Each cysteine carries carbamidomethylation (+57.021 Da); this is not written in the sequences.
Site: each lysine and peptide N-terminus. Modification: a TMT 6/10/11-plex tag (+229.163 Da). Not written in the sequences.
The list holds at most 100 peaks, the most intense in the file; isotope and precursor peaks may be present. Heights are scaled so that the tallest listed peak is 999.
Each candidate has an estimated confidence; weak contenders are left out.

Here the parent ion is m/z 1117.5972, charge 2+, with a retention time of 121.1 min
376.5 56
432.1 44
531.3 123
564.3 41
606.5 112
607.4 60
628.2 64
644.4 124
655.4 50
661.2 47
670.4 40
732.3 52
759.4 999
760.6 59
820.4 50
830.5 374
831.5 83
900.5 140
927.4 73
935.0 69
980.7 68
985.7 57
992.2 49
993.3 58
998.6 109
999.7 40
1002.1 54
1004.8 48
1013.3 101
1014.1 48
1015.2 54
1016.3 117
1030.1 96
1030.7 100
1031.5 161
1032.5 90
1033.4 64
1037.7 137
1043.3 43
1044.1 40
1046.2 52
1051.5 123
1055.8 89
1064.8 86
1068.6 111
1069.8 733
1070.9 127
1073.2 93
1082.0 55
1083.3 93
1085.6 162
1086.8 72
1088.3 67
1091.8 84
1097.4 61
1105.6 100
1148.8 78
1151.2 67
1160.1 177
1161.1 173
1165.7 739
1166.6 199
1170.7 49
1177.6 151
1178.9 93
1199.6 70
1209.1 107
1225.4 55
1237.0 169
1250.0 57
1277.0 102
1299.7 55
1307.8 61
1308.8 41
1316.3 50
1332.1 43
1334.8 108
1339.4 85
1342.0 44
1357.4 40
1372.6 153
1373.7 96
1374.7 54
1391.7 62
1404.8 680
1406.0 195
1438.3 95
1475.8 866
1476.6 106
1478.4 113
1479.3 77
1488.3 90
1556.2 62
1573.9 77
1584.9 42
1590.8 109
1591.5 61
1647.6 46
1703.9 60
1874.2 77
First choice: MGLLDAPAAPPAPAAPYPER
Reliability: 99%
Matched intensity: 51%; Cleavages seen: 12 of 19; From protein: ADPribosylglycohydrolase superfamily protein (PAPYR_3666, A0ABQ8UP89); Residues: 341-360; Organism: Paratrimastix pyriformis; Order not fixed by the main ion series: M1-L3, P11-A12, P13-A14, Y17-R20
Assigned peaks: 564.3 y(4), 732.3 y(6) +AP, 900.5 y(8) +PA, 1068.6 y(10) +PA, 1165.7 y(11) +P, 1307.8 y(13) +AA, 1404.8 y(14) +P, 1475.8 y(15) +A, 1590.8 y(16) +D, 1703.9 y(17) +L, 531.3 b(3) +MGL, 644.4 b(4) +L, 759.4 b(5) +D, 830.5 b(6) +A, 927.4 b(7) +P, 998.6 b(8) +A, 1069.8 b(9) +A, 1334.8 b(12) +PPA, 1573.9 b(15) +PAA, 980.7 b(8)-H2O, 1051.5 y(10)-NH3 or b(9)-H2O, 760.6 b(5) isotope, 831.5 b(6) isotope, 999.7 b(8) isotope, 1070.9 b(9) isotope, 1308.8 y(13) isotope, 1476.6 y(15) isotope

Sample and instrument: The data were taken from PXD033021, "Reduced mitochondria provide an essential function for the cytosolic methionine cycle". Species sampled: Paratrimastix pyriformis. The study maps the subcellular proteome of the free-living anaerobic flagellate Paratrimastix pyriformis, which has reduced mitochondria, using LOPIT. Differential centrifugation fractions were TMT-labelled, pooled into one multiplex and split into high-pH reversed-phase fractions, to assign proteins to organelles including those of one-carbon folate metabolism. The sample: material: cells; tmt channels: differential centrifugation subcellular fractions (LOPIT). Digestion was done with trypsin. Precursors were fragmented using CID; instrument: Orbitrap Fusion. Fragment tolerance: 0.5 m/z.